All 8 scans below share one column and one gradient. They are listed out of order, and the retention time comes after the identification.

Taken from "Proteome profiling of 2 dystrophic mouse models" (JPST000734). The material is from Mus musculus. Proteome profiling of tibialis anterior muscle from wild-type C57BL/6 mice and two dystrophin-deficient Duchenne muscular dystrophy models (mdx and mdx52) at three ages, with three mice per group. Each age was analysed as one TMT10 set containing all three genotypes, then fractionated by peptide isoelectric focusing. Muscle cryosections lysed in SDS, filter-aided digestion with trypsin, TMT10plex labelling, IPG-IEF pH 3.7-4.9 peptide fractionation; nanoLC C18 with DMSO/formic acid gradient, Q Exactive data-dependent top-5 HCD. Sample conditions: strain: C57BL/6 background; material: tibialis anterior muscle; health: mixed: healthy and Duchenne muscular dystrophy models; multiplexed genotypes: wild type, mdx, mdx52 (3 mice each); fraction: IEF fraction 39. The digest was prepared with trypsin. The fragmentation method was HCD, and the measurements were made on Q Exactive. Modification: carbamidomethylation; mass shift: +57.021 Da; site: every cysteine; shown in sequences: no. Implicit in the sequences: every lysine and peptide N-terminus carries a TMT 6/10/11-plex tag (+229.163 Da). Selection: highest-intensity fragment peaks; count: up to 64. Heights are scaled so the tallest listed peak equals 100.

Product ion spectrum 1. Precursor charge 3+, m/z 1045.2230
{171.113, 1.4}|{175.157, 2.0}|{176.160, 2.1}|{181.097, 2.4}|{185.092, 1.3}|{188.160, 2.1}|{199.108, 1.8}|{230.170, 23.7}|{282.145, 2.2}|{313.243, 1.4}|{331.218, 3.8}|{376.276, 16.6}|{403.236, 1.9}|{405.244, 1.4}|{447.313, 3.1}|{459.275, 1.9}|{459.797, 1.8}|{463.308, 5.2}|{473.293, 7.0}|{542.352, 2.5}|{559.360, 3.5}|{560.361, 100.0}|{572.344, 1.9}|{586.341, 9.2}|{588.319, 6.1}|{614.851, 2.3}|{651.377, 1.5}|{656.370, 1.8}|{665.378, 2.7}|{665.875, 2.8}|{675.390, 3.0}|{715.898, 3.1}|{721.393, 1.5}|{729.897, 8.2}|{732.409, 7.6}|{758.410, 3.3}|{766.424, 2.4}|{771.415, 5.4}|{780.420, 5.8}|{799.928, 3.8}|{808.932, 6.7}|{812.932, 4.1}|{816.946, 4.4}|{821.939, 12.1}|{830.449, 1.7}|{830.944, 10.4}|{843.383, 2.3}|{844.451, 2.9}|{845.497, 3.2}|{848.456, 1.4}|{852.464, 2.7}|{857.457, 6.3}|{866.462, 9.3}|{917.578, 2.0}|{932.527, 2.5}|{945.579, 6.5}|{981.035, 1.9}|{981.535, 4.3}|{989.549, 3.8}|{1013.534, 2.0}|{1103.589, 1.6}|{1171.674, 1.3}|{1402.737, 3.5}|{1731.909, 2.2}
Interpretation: TQEKPEGTETTAPTTNGSLGDPSK, probability 99%
Assigned peaks:
{171.113, 1.4} LG internal|{175.157, 2.0} ?|{176.160, 2.1} ?|{181.097, 2.4} PT-H2O internal|{185.092, 1.3} PS internal|{188.160, 2.1} ?|{199.108, 1.8} PT internal|{230.170, 23.7} tag ion|{282.145, 2.2} ?|{313.243, 1.4} ?|{331.218, 3.8} b1|{376.276, 16.6} y1|{403.236, 1.9} ?|{405.244, 1.4} ?|{447.313, 3.1} ?|{459.275, 1.9} b2|{459.797, 1.8} ?|{463.308, 5.2} y2|{473.293, 7.0} b4^2|{542.352, 2.5} y3-H2O|{559.360, 3.5} ?|{560.361, 100.0} y3|{572.344, 1.9} ?|{586.341, 9.2} b6^2|{588.319, 6.1} b3|{614.851, 2.3} b7^2|{651.377, 1.5} ?|{656.370, 1.8} b8-H2O^2|{665.378, 2.7} b8^2|{665.875, 2.8} b8^2 13C|{675.390, 3.0} y4|{715.898, 3.1} ?|{721.393, 1.5} ?|{729.897, 8.2} b9^2|{732.409, 7.6} y5|{758.410, 3.3} ?|{766.424, 2.4} ?|{771.415, 5.4} b10-H2O^2|{780.420, 5.8} b10^2|{799.928, 3.8} ?|{808.932, 6.7} ?|{812.932, 4.1} ?|{816.946, 4.4} ?|{821.939, 12.1} b11-H2O^2|{830.449, 1.7} ?|{830.944, 10.4} b11^2|{843.383, 2.3} ?|{844.451, 2.9} ?|{845.497, 3.2} y6|{848.456, 1.4} ?|{852.464, 2.7} ?|{857.457, 6.3} b12-H2O^2|{866.462, 9.3} b12^2|{917.578, 2.0} a4|{932.527, 2.5} y7|{945.579, 6.5} b4|{981.035, 1.9} ?|{981.535, 4.3} ?|{989.549, 3.8} y8|{1013.534, 2.0} ?|{1103.589, 1.6} y9|{1171.674, 1.3} b6|{1402.737, 3.5} y12|{1731.909, 2.2} b12
Eluted at 31.1 min

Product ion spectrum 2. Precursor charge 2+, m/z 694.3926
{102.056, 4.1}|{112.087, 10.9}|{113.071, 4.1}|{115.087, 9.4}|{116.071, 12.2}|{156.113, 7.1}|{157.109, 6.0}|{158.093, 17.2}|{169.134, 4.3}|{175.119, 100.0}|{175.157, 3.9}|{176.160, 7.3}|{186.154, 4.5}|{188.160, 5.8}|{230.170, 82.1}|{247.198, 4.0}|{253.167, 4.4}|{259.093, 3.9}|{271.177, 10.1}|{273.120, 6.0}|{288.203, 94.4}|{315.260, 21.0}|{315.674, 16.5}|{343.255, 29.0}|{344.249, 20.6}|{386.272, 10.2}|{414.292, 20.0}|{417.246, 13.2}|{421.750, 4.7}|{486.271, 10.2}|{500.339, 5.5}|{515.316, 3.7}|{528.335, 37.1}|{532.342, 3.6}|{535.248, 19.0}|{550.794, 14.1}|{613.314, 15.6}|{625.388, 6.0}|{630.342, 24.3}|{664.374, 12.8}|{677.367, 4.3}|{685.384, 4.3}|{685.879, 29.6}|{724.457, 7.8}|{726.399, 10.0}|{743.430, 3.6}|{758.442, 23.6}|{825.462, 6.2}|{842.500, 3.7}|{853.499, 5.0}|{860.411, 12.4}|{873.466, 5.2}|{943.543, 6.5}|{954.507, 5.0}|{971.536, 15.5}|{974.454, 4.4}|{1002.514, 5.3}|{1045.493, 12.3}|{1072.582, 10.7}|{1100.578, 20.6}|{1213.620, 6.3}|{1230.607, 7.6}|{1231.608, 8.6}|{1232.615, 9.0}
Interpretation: REDLVEEIR, probability 99%
Assigned peaks:
{102.056, 4.1} E immonium|{112.087, 10.9} R-NH3 immonium|{113.071, 4.1} ?|{115.087, 9.4} ?|{116.071, 12.2} ?|{156.113, 7.1} ?|{157.109, 6.0} y1-H2O|{158.093, 17.2} y1-NH3|{169.134, 4.3} ?|{175.119, 100.0} y1|{175.157, 3.9} ?|{176.160, 7.3} ?|{186.154, 4.5} ?|{188.160, 5.8} ?|{230.170, 82.1} tag ion|{247.198, 4.0} ?|{253.167, 4.4} ?|{259.093, 3.9} EE internal|{271.177, 10.1} y2-NH3|{273.120, 6.0} ?|{288.203, 94.4} y2|{315.260, 21.0} ?|{315.674, 16.5} ?|{343.255, 29.0} ?|{344.249, 20.6} ?|{386.272, 10.2} b1|{414.292, 20.0} ?|{417.246, 13.2} y3|{421.750, 4.7} b5^2|{486.271, 10.2} b6^2|{500.339, 5.5} ?|{515.316, 3.7} b2|{528.335, 37.1} ?|{532.342, 3.6} ?|{535.248, 19.0} ?|{550.794, 14.1} b7^2|{613.314, 15.6} b3-NH3|{625.388, 6.0} ?|{630.342, 24.3} b3|{664.374, 12.8} ?|{677.367, 4.3} ?|{685.384, 4.3} precursor-H2O^2|{685.879, 29.6} precursor-NH3^2|{724.457, 7.8} ?|{726.399, 10.0} b4-NH3|{743.430, 3.6} b4|{758.442, 23.6} y6|{825.462, 6.2} b5-NH3|{842.500, 3.7} b5|{853.499, 5.0} ?|{860.411, 12.4} ?|{873.466, 5.2} y7|{943.543, 6.5} a6|{954.507, 5.0} b6-NH3|{971.536, 15.5} b6|{974.454, 4.4} ?|{1002.514, 5.3} y8|{1045.493, 12.3} ?|{1072.582, 10.7} a7|{1100.578, 20.6} b7|{1213.620, 6.3} ?|{1230.607, 7.6} ?|{1231.608, 8.6} ?|{1232.615, 9.0} ?
Eluted at 31.0 min

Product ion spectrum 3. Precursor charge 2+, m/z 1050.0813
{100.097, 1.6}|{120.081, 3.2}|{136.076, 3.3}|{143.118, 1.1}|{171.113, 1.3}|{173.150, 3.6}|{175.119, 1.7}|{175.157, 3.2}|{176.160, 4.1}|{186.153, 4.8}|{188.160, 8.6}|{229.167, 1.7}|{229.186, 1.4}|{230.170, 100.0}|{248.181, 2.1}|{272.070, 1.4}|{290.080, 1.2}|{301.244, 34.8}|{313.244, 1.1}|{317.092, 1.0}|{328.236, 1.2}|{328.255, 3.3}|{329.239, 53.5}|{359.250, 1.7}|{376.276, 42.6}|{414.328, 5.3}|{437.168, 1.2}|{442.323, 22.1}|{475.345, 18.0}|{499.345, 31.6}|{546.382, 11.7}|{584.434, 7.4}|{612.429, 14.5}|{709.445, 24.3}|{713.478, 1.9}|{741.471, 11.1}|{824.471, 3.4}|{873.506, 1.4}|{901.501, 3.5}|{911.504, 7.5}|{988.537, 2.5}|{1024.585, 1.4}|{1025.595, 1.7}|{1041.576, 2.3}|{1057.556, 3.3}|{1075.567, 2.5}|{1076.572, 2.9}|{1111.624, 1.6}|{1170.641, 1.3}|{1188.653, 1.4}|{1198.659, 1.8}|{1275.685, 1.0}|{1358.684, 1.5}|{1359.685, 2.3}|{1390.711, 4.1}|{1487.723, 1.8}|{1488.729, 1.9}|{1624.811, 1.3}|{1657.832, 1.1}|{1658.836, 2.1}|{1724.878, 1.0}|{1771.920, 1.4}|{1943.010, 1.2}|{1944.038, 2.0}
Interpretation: VIGIECSSISDYAVK, probability 99%
Assigned peaks:
{100.097, 1.6} ?|{120.081, 3.2} ?|{136.076, 3.3} Y immonium|{143.118, 1.1} IG-CO internal|{171.113, 1.3} IG internal|{173.150, 3.6} ?|{175.119, 1.7} ?|{175.157, 3.2} ?|{176.160, 4.1} ?|{186.153, 4.8} ?|{188.160, 8.6} ?|{229.167, 1.7} ?|{229.186, 1.4} ?|{230.170, 100.0} tag ion|{248.181, 2.1} ?|{272.070, 1.4} EC-H2O internal|{290.080, 1.2} EC internal|{301.244, 34.8} a1|{313.244, 1.1} ?|{317.092, 1.0} ?|{328.236, 1.2} ?|{328.255, 3.3} ?|{329.239, 53.5} b1|{359.250, 1.7} y1-NH3|{376.276, 42.6} y1|{414.328, 5.3} a2|{437.168, 1.2} SDYA internal|{442.323, 22.1} b2|{475.345, 18.0} y2|{499.345, 31.6} b3|{546.382, 11.7} y3|{584.434, 7.4} a4|{612.429, 14.5} b4|{709.445, 24.3} y4|{713.478, 1.9} a5|{741.471, 11.1} b5|{824.471, 3.4} y5|{873.506, 1.4} a6|{901.501, 3.5} b6|{911.504, 7.5} y6|{988.537, 2.5} b7|{1024.585, 1.4} y7|{1025.595, 1.7} y7 13C|{1041.576, 2.3} ?|{1057.556, 3.3} b8-H2O|{1075.567, 2.5} b8|{1076.572, 2.9} b8 13C|{1111.624, 1.6} y8|{1170.641, 1.3} b9-H2O|{1188.653, 1.4} b9|{1198.659, 1.8} y9|{1275.685, 1.0} b10|{1358.684, 1.5} y10|{1359.685, 2.3} y10 13C|{1390.711, 4.1} b11|{1487.723, 1.8} y11|{1488.729, 1.9} y11 13C|{1624.811, 1.3} b13|{1657.832, 1.1} y13|{1658.836, 2.1} y13 13C|{1724.878, 1.0} ?|{1771.920, 1.4} ?|{1943.010, 1.2} ?|{1944.038, 2.0} ?
Eluted at 52.3 min

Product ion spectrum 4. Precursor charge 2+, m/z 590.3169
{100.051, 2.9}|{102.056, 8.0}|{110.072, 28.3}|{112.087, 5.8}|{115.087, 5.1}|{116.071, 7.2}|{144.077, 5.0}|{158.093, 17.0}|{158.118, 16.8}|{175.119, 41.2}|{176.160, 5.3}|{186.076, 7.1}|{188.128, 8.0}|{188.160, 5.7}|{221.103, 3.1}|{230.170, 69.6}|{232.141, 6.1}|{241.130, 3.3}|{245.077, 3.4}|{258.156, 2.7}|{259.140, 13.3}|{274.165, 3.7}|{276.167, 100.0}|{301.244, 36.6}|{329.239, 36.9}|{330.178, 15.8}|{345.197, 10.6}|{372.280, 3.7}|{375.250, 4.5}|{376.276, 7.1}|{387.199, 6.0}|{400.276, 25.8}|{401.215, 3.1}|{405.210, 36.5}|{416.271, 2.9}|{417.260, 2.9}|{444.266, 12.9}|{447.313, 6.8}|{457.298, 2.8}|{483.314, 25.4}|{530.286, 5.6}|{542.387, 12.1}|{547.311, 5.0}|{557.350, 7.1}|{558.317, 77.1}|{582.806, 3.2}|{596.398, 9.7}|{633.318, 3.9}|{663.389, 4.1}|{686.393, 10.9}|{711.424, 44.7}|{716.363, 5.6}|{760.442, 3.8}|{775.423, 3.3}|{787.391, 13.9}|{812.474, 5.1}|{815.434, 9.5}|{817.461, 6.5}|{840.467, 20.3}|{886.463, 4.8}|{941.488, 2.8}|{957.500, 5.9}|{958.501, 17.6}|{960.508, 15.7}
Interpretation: VAM(ox)IDETR, probability 99%
Assigned peaks:
{100.051, 2.9} ?|{102.056, 8.0} E immonium|{110.072, 28.3} ?|{112.087, 5.8} R-NH3 immonium|{115.087, 5.1} ?|{116.071, 7.2} ?|{144.077, 5.0} ?|{158.093, 17.0} y1-NH3|{158.118, 16.8} ?|{175.119, 41.2} y1|{176.160, 5.3} ?|{186.076, 7.1} ?|{188.128, 8.0} ?|{188.160, 5.7} ?|{221.103, 3.1} ?|{230.170, 69.6} tag ion|{232.141, 6.1} ?|{241.130, 3.3} ?|{245.077, 3.4} ?|{258.156, 2.7} y2-H2O|{259.140, 13.3} y2-NH3|{274.165, 3.7} ?|{276.167, 100.0} y2|{301.244, 36.6} a1|{329.239, 36.9} b1|{330.178, 15.8} ?|{345.197, 10.6} ?|{372.280, 3.7} a2|{375.250, 4.5} ?|{376.276, 7.1} ?|{387.199, 6.0} y3-H2O|{400.276, 25.8} b2|{401.215, 3.1} ?|{405.210, 36.5} y3|{416.271, 2.9} ?|{417.260, 2.9} ?|{444.266, 12.9} ?|{447.313, 6.8} ?|{457.298, 2.8} ?|{483.314, 25.4} b3-CH4SO|{530.286, 5.6} ?|{542.387, 12.1} ?|{547.311, 5.0} b3|{557.350, 7.1} ?|{558.317, 77.1} precursor-CH4SO^2|{582.806, 3.2} ?|{596.398, 9.7} b4-CH4SO|{633.318, 3.9} y5|{663.389, 4.1} ?|{686.393, 10.9} ?|{711.424, 44.7} b5-CH4SO|{716.363, 5.6} y6-CH4SO|{760.442, 3.8} ?|{775.423, 3.3} b5|{787.391, 13.9} y7-CH4SO|{812.474, 5.1} ?|{815.434, 9.5} ?|{817.461, 6.5} ?|{840.467, 20.3} b6-CH4SO|{886.463, 4.8} b6-H2O|{941.488, 2.8} ?|{957.500, 5.9} ?|{958.501, 17.6} ?|{960.508, 15.7} ?
Eluted at 26.6 min

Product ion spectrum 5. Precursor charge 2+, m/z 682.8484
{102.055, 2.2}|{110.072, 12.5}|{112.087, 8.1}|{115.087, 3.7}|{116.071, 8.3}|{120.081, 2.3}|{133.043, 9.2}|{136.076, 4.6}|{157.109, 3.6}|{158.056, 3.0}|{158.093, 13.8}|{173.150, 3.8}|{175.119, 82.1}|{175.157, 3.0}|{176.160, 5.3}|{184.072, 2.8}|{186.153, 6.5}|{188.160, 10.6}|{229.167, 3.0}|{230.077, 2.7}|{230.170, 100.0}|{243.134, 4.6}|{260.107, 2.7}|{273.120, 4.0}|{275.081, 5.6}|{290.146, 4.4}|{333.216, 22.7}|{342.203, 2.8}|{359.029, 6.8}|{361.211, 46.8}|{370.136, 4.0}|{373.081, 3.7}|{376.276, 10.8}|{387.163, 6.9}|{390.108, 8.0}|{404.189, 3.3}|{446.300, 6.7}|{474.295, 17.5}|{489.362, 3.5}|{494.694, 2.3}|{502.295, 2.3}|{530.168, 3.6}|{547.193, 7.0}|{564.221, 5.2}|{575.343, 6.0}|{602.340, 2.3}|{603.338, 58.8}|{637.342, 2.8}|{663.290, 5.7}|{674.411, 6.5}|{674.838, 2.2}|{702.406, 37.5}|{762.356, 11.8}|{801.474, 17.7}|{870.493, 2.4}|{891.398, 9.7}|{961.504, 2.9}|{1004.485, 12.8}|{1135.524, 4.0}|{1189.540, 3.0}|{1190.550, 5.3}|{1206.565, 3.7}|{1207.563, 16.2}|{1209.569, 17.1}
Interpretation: MIEVVCNDR, probability 99%
Assigned peaks:
{102.055, 2.2} E immonium|{110.072, 12.5} ?|{112.087, 8.1} R-NH3 immonium|{115.087, 3.7} ?|{116.071, 8.3} ?|{120.081, 2.3} ?|{133.043, 9.2} C(cam) immonium|{136.076, 4.6} ?|{157.109, 3.6} y1-H2O|{158.056, 3.0} ?|{158.093, 13.8} y1-NH3|{173.150, 3.8} ?|{175.119, 82.1} y1|{175.157, 3.0} ?|{176.160, 5.3} ?|{184.072, 2.8} ?|{186.153, 6.5} ?|{188.160, 10.6} ?|{229.167, 3.0} ?|{230.077, 2.7} ND internal|{230.170, 100.0} tag ion|{243.134, 4.6} IE internal|{260.107, 2.7} VC internal|{273.120, 4.0} y2-NH3|{275.081, 5.6} CN internal|{290.146, 4.4} y2|{333.216, 22.7} a1|{342.203, 2.8} IEV internal|{359.029, 6.8} ?|{361.211, 46.8} b1|{370.136, 4.0} ?|{373.081, 3.7} ?|{376.276, 10.8} ?|{387.163, 6.9} y3-NH3|{390.108, 8.0} CND internal|{404.189, 3.3} y3|{446.300, 6.7} a2|{474.295, 17.5} b2|{489.362, 3.5} ?|{494.694, 2.3} ?|{502.295, 2.3} ?|{530.168, 3.6} ?|{547.193, 7.0} y4-NH3|{564.221, 5.2} y4|{575.343, 6.0} a3|{602.340, 2.3} ?|{603.338, 58.8} b3|{637.342, 2.8} ?|{663.290, 5.7} y5|{674.411, 6.5} a4|{674.838, 2.2} ?|{702.406, 37.5} b4|{762.356, 11.8} y6|{801.474, 17.7} b5|{870.493, 2.4} ?|{891.398, 9.7} y7|{961.504, 2.9} b6|{1004.485, 12.8} y8|{1135.524, 4.0} ?|{1189.540, 3.0} ?|{1190.550, 5.3} ?|{1206.565, 3.7} ?|{1207.563, 16.2} ?|{1209.569, 17.1} ?
Eluted at 39.3 min

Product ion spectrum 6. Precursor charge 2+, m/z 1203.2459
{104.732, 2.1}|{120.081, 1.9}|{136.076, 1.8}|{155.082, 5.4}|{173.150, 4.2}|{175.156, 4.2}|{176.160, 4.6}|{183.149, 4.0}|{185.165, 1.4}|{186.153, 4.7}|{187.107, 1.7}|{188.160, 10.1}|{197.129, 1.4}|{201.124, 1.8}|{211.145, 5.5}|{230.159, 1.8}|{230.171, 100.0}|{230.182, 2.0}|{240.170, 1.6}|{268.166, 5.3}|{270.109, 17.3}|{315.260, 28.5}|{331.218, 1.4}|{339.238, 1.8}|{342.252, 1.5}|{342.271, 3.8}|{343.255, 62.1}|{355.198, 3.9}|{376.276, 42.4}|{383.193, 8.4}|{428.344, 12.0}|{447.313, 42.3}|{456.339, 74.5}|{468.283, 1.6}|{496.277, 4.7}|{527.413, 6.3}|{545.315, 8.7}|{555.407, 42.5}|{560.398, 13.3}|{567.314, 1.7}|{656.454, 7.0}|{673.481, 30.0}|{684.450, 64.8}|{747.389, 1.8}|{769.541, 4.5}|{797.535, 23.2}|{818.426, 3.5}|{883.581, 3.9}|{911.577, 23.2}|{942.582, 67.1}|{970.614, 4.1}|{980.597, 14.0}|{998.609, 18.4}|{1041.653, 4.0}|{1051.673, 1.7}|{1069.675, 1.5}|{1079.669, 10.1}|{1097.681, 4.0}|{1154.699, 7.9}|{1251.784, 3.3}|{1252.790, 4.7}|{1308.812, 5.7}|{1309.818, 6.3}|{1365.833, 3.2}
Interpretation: LLVELNSVGPLVPGDLIAK, probability 99%
Assigned peaks:
{104.732, 2.1} ?|{120.081, 1.9} ?|{136.076, 1.8} ?|{155.082, 5.4} GP internal|{173.150, 4.2} ?|{175.156, 4.2} ?|{176.160, 4.6} ?|{183.149, 4.0} PL-CO internal|{185.165, 1.4} ?|{186.153, 4.7} ?|{187.107, 1.7} SV internal|{188.160, 10.1} ?|{197.129, 1.4} VP internal|{201.124, 1.8} ?|{211.145, 5.5} PL internal|{230.159, 1.8} ?|{230.171, 100.0} tag ion|{230.182, 2.0} ?|{240.170, 1.6} ?|{268.166, 5.3} GPL internal|{270.109, 17.3} PGD internal|{315.260, 28.5} a1|{331.218, 1.4} ?|{339.238, 1.8} ?|{342.252, 1.5} ?|{342.271, 3.8} ?|{343.255, 62.1} b1|{355.198, 3.9} ?|{376.276, 42.4} y1|{383.193, 8.4} PGDL internal|{428.344, 12.0} a2|{447.313, 42.3} y2|{456.339, 74.5} b2|{468.283, 1.6} ?|{496.277, 4.7} PGDLI internal|{527.413, 6.3} a3|{545.315, 8.7} ?|{555.407, 42.5} b3|{560.398, 13.3} y3|{567.314, 1.7} PGDLIA internal|{656.454, 7.0} y4-NH3|{673.481, 30.0} y4|{684.450, 64.8} b4|{747.389, 1.8} ?|{769.541, 4.5} a5|{797.535, 23.2} b5|{818.426, 3.5} ?|{883.581, 3.9} a6|{911.577, 23.2} b6|{942.582, 67.1} y7|{970.614, 4.1} a7|{980.597, 14.0} b7-H2O|{998.609, 18.4} b7|{1041.653, 4.0} y8|{1051.673, 1.7} ?|{1069.675, 1.5} ?|{1079.669, 10.1} b8-H2O|{1097.681, 4.0} b8|{1154.699, 7.9} b9|{1251.784, 3.3} y10|{1252.790, 4.7} y10 13C|{1308.812, 5.7} y11|{1309.818, 6.3} y11 13C|{1365.833, 3.2} ?
Eluted at 60.6 min

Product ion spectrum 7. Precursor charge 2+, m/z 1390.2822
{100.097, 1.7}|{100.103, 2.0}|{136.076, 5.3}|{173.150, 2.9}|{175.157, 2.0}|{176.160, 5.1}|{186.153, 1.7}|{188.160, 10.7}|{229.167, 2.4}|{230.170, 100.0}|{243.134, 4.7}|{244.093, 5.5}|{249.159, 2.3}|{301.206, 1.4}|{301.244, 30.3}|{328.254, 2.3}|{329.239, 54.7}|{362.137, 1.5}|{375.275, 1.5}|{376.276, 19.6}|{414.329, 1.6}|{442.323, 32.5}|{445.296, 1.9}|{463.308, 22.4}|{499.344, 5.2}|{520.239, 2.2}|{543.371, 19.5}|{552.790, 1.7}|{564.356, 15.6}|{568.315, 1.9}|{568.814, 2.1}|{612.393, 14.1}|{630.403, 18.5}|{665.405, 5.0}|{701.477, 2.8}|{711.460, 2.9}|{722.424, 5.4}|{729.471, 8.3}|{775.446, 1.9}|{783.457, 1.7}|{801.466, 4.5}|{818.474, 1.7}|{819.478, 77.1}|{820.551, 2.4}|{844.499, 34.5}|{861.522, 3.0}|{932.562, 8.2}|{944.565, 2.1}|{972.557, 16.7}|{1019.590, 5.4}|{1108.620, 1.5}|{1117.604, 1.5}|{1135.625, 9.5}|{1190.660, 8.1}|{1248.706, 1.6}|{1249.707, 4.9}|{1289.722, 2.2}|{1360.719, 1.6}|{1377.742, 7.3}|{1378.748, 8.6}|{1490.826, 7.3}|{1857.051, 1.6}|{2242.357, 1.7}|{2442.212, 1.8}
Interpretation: VLTSVDQYLELVGNSLPGTTSK, probability 99%
Assigned peaks:
{100.097, 1.7} ?|{100.103, 2.0} ?|{136.076, 5.3} Y immonium|{173.150, 2.9} ?|{175.157, 2.0} ?|{176.160, 5.1} ?|{186.153, 1.7} ?|{188.160, 10.7} ?|{229.167, 2.4} ?|{230.170, 100.0} tag ion|{243.134, 4.7} LE internal|{244.093, 5.5} DQ internal|{249.159, 2.3} ?|{301.206, 1.4} ?|{301.244, 30.3} a1|{328.254, 2.3} ?|{329.239, 54.7} b1|{362.137, 1.5} ?|{375.275, 1.5} ?|{376.276, 19.6} y1|{414.329, 1.6} a2|{442.323, 32.5} b2|{445.296, 1.9} y2-H2O|{463.308, 22.4} y2|{499.344, 5.2} ?|{520.239, 2.2} DQYL internal|{543.371, 19.5} b3|{552.790, 1.7} ?|{564.356, 15.6} y3|{568.315, 1.9} ?|{568.814, 2.1} ?|{612.393, 14.1} b4-H2O|{630.403, 18.5} b4|{665.405, 5.0} y4|{701.477, 2.8} a5|{711.460, 2.9} b5-H2O|{722.424, 5.4} y5|{729.471, 8.3} b5|{775.446, 1.9} ?|{783.457, 1.7} ?|{801.466, 4.5} y6-H2O|{818.474, 1.7} ?|{819.478, 77.1} y6|{820.551, 2.4} ?|{844.499, 34.5} b6|{861.522, 3.0} ?|{932.562, 8.2} y7|{944.565, 2.1} a7|{972.557, 16.7} b7|{1019.590, 5.4} y8|{1108.620, 1.5} ?|{1117.604, 1.5} b8-H2O|{1135.625, 9.5} b8|{1190.660, 8.1} y10|{1248.706, 1.6} b9|{1249.707, 4.9} ?|{1289.722, 2.2} y11|{1360.719, 1.6} b10-NH3|{1377.742, 7.3} b10|{1378.748, 8.6} b10 13C|{1490.826, 7.3} b11|{1857.051, 1.6} ?|{2242.357, 1.7} ?|{2442.212, 1.8} ?
Eluted at 60.6 min

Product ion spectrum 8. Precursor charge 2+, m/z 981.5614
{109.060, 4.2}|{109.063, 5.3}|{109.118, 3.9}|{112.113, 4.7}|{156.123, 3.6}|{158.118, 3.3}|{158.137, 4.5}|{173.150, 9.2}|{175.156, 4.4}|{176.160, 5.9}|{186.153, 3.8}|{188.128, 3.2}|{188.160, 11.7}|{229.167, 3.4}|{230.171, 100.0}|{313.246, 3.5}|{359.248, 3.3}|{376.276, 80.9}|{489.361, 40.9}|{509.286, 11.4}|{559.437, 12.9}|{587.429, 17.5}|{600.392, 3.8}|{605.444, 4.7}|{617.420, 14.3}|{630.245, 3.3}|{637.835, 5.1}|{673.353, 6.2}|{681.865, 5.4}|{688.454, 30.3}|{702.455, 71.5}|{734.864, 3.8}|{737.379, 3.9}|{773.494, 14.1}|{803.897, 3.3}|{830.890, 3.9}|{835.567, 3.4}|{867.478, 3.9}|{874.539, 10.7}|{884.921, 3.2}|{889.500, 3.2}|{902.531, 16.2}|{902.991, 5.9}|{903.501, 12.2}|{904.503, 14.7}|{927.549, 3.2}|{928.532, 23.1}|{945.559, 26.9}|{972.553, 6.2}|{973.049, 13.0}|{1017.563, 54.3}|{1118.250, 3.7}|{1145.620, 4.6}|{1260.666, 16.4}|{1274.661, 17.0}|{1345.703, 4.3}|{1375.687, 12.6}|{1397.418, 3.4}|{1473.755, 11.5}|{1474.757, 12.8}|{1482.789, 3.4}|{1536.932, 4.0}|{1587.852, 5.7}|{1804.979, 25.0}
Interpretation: KDAEDQEAQLK, probability 99%
Assigned peaks:
{109.060, 4.2} ?|{109.063, 5.3} ?|{109.118, 3.9} ?|{112.113, 4.7} ?|{156.123, 3.6} ?|{158.118, 3.3} ?|{158.137, 4.5} ?|{173.150, 9.2} ?|{175.156, 4.4} ?|{176.160, 5.9} ?|{186.153, 3.8} ?|{188.128, 3.2} ?|{188.160, 11.7} ?|{229.167, 3.4} ?|{230.171, 100.0} tag ion|{313.246, 3.5} ?|{359.248, 3.3} y1-NH3|{376.276, 80.9} y1|{489.361, 40.9} y2|{509.286, 11.4} b5^2|{559.437, 12.9} a1|{587.429, 17.5} b1|{600.392, 3.8} y3-NH3|{605.444, 4.7} ?|{617.420, 14.3} y3|{630.245, 3.3} ?|{637.835, 5.1} b7^2|{673.353, 6.2} b8^2|{681.865, 5.4} ?|{688.454, 30.3} y4|{702.455, 71.5} b2|{734.864, 3.8} ?|{737.379, 3.9} b9^2|{773.494, 14.1} b3|{803.897, 3.3} ?|{830.890, 3.9} ?|{835.567, 3.4} ?|{867.478, 3.9} ?|{874.539, 10.7} a4|{884.921, 3.2} ?|{889.500, 3.2} ?|{902.531, 16.2} b4|{902.991, 5.9} ?|{903.501, 12.2} ?|{904.503, 14.7} ?|{927.549, 3.2} y6-H2O|{928.532, 23.1} y6-NH3|{945.559, 26.9} y6|{972.553, 6.2} precursor-H2O^2|{973.049, 13.0} precursor-NH3^2|{1017.563, 54.3} b5|{1118.250, 3.7} ?|{1145.620, 4.6} b6|{1260.666, 16.4} y9|{1274.661, 17.0} b7|{1345.703, 4.3} b8|{1375.687, 12.6} y10|{1397.418, 3.4} ?|{1473.755, 11.5} b9|{1474.757, 12.8} b9 13C|{1482.789, 3.4} ?|{1536.932, 4.0} ?|{1587.852, 5.7} ?|{1804.979, 25.0} ?
Eluted at 27.5 min